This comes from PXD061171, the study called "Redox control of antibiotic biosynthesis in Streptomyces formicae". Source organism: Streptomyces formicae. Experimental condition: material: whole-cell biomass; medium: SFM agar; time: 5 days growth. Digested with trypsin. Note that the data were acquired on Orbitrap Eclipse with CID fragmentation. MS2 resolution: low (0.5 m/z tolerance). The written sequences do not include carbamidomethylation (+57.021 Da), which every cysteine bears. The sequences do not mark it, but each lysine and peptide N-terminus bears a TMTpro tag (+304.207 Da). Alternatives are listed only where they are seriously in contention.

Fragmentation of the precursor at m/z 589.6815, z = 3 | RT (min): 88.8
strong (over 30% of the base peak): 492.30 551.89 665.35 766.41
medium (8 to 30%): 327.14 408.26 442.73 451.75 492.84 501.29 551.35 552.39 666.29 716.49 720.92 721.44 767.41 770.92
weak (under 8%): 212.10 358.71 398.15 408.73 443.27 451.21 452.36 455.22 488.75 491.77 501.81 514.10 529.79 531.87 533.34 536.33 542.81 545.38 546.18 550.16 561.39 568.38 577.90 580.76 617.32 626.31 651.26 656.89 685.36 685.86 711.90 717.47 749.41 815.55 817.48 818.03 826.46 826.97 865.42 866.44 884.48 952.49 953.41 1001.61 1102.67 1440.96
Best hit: AGLAVVSVTPLGAPNP, 99%
Modified residues: only the fixed ones | Chemical formula: C74[13C]7H136N18[15N]2O23 | Theoretical neutral mass: 1766.0263 Da | Precursor error: -2.0 ppm | Bond coverage: 11 of 15 | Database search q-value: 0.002 | Protein: O-methyltransferase, family 2 (KY5_6801, A0A291QJB7) | Precursor neutral mass: 1766.023 Da | Order not shown by the fragments: A1-A4, P14-N15
Labelled peaks: 212.10 (y2-H2O), 327.14 (y3), 398.15 (y4), 408.26 (b6²⁺), 451.75 (b7²⁺), 455.22 (y5), 492.30 (b8-H2O²⁺), 501.29 (b8²⁺), 542.81 (b9-H2O²⁺), 551.89 (b9²⁺), 568.38 (y6), 617.32 (b4), 656.89 (b11²⁺), 665.35 (y7), 666.29 (y7 13C), 685.36 (b12²⁺), 711.90 (b13-H2O²⁺), 716.49 (b5), 717.47 (b5 13C), 720.92 (b13²⁺), 749.41 (y8-NH3), 766.41 (y8), 767.41 (y8 13C), 815.55 (b6), 817.48 (b15-H2O²⁺), 826.46 (b15²⁺), 865.42 (y9), 866.44 (y9 13C), 884.48 (b7-H2O), 952.49 (y10), 953.41 (y10 13C), 1001.61 (b8), 1102.67 (b9), 1440.96 (b13)